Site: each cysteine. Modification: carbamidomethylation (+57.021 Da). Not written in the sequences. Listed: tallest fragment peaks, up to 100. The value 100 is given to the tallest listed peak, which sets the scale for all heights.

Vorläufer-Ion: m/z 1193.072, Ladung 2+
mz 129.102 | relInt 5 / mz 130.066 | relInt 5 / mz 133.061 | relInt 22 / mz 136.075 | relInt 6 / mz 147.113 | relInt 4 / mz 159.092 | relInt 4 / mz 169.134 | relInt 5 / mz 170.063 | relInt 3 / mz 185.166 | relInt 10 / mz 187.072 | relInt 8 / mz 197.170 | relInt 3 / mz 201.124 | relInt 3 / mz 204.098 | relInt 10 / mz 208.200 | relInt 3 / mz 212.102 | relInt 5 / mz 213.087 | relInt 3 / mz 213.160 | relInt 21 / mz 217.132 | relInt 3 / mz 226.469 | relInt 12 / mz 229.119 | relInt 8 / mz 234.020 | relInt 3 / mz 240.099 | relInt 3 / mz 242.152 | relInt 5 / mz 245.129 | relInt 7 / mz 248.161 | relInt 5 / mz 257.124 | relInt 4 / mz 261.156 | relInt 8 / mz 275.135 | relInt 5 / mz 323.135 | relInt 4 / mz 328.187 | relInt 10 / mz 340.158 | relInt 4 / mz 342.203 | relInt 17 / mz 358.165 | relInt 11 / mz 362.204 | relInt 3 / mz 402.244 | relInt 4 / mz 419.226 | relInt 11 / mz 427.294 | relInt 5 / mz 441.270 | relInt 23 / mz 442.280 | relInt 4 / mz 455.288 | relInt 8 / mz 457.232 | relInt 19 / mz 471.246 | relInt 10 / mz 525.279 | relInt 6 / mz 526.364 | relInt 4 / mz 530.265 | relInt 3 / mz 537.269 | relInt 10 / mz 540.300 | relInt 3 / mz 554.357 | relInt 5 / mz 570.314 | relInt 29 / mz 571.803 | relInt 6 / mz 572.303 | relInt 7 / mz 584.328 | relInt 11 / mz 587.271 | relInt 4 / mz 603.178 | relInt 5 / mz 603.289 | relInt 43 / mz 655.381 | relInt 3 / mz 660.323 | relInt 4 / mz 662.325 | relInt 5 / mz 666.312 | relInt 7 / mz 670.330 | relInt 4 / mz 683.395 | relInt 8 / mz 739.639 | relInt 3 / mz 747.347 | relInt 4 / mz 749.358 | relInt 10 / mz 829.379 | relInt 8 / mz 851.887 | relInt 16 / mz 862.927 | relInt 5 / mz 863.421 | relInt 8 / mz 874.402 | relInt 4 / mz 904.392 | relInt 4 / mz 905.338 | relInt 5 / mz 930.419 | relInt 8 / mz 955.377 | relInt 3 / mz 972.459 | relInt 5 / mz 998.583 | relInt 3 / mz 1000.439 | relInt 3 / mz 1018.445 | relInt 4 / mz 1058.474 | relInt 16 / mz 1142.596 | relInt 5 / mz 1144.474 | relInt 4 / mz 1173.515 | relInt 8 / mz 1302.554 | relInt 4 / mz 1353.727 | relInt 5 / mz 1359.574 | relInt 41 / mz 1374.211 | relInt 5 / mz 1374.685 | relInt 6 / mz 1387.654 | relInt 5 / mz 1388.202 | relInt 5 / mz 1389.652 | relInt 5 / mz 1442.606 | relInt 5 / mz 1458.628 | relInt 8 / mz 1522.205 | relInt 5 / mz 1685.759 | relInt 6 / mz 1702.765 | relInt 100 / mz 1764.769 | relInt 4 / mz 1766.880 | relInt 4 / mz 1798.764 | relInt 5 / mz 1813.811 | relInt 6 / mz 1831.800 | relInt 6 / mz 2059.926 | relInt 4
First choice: VLIDLEPFVGEDGATYEFENK, fairly confident, 90%
PTMs: none
Formula: C109H161N23O37
Intensity explained: 45%
Bond coverage: 16 of 20
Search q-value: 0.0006
Measured neutral mass: 2384.129 Da
Ions assigned: 147.113: y1 +K, 261.156: y2 +N, 537.269: y4 +FE, 666.312: y5 +E, 829.379: y6 +Y, 930.419: y7 +T, 1058.474: y9 +GA, 1173.515: y10 +D, 1302.554: y11 +E, 1359.574: y12 +G, 1458.628: y13 +V, 1702.765: y15 +PF, 851.887: y15++, 1831.800: y16 +E, 2059.926: y18 +DL, 213.160: b2 +VL, 441.270: b4 +ID, 554.357: b5 +L, 683.395: b6 +E, 129.102: y1-H2O, 1685.759: y15-NH3, 1813.811: y16-H2O, 185.166: a2, 526.364: a5, 342.203: int LID, 455.288: int LIDL, 471.246: int IDLE, 530.265: int PFVGE, 136.075: immonium Y

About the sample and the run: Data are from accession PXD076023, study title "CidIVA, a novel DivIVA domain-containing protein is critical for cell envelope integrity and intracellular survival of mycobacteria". Recorded for this sample: organism: Mycobacterium smegmatis; material: cell lysate immunoprecipitate; treatment: anti-FLAG pull-down; time: 12 h growth. Digested with trypsin. Run on orbitrap, fragmented with HCD.